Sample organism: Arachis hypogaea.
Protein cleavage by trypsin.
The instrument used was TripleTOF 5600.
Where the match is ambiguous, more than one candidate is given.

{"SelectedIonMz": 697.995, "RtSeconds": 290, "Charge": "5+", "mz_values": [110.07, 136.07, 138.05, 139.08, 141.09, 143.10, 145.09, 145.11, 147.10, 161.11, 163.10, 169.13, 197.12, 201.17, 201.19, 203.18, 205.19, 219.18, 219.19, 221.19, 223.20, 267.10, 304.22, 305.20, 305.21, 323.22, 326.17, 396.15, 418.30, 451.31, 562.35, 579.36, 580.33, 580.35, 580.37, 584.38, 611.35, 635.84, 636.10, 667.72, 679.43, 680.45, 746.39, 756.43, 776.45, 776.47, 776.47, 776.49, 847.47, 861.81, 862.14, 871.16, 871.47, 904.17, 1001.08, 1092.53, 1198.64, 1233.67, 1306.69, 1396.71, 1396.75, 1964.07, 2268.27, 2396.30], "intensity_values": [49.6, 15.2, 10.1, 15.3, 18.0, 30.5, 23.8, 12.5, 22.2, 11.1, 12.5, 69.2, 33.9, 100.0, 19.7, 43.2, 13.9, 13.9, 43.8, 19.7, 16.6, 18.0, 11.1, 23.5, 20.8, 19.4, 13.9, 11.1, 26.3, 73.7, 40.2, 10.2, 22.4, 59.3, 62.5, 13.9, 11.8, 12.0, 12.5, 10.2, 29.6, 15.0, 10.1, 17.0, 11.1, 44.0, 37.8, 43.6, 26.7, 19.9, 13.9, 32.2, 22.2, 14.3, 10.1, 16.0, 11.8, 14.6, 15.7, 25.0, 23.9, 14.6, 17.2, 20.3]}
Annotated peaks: 451.31 y1 +K[+304.2054], 580.37 y2 +E, 679.43 y3 +V, 776.47 y4 +P, 418.30 b1 +[+304.2054]-I, 1001.08 b9++, 667.72 b9+++, 756.43 b11+++ +HE, 2396.30 b12 +E, 1198.64 b12++, 847.47 b14+++ +SG, 904.17 b16+++ +AV, 562.35 y2-H2O, 1233.67 b13-NH3++, 584.38 a3, 326.17 internal PVE, 396.15 internal EEH, 305.21 tag ion
Candidates:
1) [+304.2054]-IGHK[+304.2054]K[+304.2054]EEEHHEESGAVPVEK[+304.2054] - 0.90
Modified residues: an iTRAQ 8-plex tag on the N-terminus, an iTRAQ 8-plex tag on K4, an iTRAQ 8-plex tag on K5 and an iTRAQ 8-plex tag on K20
Molecular formula: C125[13C]28H249N41[15N]4O46
Calculated mass: 3484.9349 Da
Explained intensity: 29%
Cleavages seen: 9 of 19
Measured neutral mass: 3484.939 Da